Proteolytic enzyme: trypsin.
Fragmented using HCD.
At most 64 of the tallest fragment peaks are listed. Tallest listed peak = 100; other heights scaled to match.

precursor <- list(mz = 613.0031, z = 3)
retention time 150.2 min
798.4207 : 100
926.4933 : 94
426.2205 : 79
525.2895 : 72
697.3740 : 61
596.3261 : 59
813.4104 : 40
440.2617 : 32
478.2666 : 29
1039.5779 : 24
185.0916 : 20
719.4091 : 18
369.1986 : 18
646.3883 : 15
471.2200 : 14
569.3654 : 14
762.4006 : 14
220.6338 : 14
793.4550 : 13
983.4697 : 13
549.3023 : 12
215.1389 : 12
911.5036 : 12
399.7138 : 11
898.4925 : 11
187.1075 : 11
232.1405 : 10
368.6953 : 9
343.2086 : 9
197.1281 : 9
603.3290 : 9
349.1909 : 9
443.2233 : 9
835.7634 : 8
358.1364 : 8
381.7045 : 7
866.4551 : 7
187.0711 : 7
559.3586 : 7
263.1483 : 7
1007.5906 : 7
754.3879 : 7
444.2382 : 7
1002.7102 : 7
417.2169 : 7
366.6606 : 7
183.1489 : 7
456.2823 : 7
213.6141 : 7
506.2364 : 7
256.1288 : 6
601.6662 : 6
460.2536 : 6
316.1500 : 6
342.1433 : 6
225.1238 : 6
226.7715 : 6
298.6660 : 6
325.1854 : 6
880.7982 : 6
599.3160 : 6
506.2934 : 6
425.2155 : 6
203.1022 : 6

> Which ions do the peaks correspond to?
185.0916 internal TT-H2O, 187.0711 internal DA, 197.1281 internal IT-H2O, 203.1022 internal TT, 213.6141 y4²⁺, 215.1389 internal IT, 232.1405 y2, 263.1483 y5²⁺, 298.6660 y6²⁺, 349.1909 y7²⁺, 358.1364 b5, 369.1986 y3, 399.7138 y8²⁺, 426.2205 y4, 443.2233 a6, 456.2823 internal LKVD, 471.2200 b6, 525.2895 y5, 596.3261 y6, 599.3160 b7, 697.3740 y7, 798.4207 y8, 813.4104 b9, 911.5036 y9, 926.4933 b10, 1039.5779 b11

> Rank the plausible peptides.
GGGDALKVDLITTAVGHGR
Confidence: almost certain, 99%

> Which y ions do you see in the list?
y2, y3, y4, y5, y6, y7, y8 and y9.

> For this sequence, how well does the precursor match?
The expected m/z is 613.0024, making the error +1.1 ppm.